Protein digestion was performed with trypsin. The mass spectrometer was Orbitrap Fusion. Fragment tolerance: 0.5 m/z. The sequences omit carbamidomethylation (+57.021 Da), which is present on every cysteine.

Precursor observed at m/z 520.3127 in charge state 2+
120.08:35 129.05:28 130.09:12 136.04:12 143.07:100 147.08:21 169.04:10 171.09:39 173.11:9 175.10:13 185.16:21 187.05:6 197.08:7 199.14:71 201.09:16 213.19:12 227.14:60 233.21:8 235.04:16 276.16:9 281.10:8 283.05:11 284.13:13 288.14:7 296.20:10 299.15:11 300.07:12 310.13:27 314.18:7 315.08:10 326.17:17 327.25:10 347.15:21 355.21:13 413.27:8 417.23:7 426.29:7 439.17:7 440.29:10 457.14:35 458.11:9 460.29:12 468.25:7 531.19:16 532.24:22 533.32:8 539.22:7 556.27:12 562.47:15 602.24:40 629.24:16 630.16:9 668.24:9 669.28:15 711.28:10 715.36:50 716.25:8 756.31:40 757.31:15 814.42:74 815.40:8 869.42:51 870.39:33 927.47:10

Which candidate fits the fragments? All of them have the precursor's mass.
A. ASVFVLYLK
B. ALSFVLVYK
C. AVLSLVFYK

Answer: C (AVLSLVFYK). Count of matched b and y ions: 1 for A, 3 for B and 9 for C.

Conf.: very strong, 99%
Peaks accounted for: 120.08: imm(F) | 129.05: y1-H2O | 136.04: imm(Y) | 143.07: a2 | 147.08: y1 | 171.09: b2 | 284.13: b3 | 310.13: y2 | 426.29: y7-H2O²⁺ | 439.17: y3-H2O | 457.14: y3 | 458.11: y3 isotope | 539.22: y4-NH3 | 556.27: y4 | 669.28: y5 | 756.31: y6 | 757.31: y6 isotope | 869.42: y7 | 870.39: y7 isotope